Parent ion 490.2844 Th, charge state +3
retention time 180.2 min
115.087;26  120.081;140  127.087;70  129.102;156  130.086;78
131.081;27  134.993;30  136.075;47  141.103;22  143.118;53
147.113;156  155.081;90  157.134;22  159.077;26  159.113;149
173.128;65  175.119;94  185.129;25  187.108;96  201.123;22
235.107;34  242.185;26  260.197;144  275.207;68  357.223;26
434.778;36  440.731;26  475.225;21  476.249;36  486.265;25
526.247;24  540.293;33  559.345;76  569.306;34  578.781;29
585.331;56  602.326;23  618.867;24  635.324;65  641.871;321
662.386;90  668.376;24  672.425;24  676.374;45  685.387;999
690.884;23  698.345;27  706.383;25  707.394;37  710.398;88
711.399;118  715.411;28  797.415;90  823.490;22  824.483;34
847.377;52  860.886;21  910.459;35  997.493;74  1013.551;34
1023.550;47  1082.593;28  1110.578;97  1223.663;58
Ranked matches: {"VSIRPDEIS(+27.99)AILK": "fairly high, 85%", "other": "very low, 15%"}
Chemical formula: C65H113N17O21
Calculated mass: 1467.8297 Da
Precursor mass error: +1.1 ppm
Explained intensity: 56%
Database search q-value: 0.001
Neutral mass: 1467.831 Da
Ion assignments: 129.102 [y1-H2O+] | 130.086 [y1-NH3+] | 147.113 [y1+] | 157.134 [internal AI-CO] | 159.113 [a2+] | 173.128 [internal SI-CO] | 185.129 [internal AI] | 187.108 [b2+] | 201.123 [internal SI] | 242.185 [y2-H2O+] | 260.197 [y2+] | 357.223 [internal SIR] | 559.345 [y5+] | 585.331 [y10++] | 641.871 [y11++] | 668.376 [b6+] | 672.425 [y6+] | 685.387 [y12++] | 797.415 [b7+] | 1013.551 [y9+]

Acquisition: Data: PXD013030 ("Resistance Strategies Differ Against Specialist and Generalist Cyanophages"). Experimental condition: organism: Synechococcus; treatment: uninfected. The digestion used trypsin. Measured on Q Exactive (HCD).